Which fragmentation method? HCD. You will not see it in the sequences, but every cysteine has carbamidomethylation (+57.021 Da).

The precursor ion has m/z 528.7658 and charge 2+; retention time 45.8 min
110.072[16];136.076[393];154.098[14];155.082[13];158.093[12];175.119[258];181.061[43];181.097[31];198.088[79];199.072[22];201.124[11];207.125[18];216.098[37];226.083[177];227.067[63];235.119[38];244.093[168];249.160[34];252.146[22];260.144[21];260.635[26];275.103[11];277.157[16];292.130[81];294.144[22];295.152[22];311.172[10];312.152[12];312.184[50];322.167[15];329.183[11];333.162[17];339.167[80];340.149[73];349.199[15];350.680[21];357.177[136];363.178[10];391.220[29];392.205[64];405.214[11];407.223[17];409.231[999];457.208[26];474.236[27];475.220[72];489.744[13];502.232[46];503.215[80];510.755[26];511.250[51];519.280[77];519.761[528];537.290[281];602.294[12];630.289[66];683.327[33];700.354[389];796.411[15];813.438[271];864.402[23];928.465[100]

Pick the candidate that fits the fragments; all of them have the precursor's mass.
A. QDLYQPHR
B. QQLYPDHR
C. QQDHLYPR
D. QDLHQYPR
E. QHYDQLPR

The answer is QDLYQPHR, option A. Count the b and y ions that match: 10 for A, 3 for B, 2 for C, 8 for D and 2 for E.

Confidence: confident, 99%
Ions assigned:
  175.119 y1
  409.231 y3
  537.290 y4
  700.354 y5
  350.680 y5^2
  813.438 y6
  407.223 y6^2
  928.465 y7
  244.093 b2
  357.177 b3
  158.093 y1-17
  295.152 y2-17
  391.220 y3-18
  392.205 y3-17
  519.280 y4-18
  260.635 y4-17^2
  683.327 y5-17
  796.411 y6-17
  226.083 b2-18
  227.067 b2-17
  339.167 b3-18
  340.149 b3-17
  502.232 b4-18
  503.215 b4-17
  630.289 b5-18
  864.402 b7-18
  216.098 a2
  329.183 a3
  519.761 precursor-18^2
  207.125 int. PH-28
  235.119 int. PH
  249.160 int. LY-28
  277.157 int. LY
  292.130 int. YQ
  363.178 int. QPH
  405.214 int. LYQ
  110.072 Imm-H
  136.076 Imm-Y